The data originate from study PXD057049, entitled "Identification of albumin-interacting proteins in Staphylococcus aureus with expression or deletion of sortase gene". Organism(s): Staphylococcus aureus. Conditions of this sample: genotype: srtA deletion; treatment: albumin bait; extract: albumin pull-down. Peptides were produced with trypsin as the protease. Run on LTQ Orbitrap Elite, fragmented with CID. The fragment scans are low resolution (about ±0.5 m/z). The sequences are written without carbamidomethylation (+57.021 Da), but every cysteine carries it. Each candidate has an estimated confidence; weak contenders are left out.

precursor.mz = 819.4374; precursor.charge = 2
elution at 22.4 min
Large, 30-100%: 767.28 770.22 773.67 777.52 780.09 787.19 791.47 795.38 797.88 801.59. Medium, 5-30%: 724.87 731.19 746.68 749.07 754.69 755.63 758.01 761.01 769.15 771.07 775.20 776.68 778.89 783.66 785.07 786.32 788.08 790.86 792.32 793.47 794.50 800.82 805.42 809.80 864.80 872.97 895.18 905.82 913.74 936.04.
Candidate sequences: {"GFKEGLSKDYIQPR": "tentative"}
Observed mass: 1636.860 Da
Peak identities:
791.47	y6
792.32	y6 iso1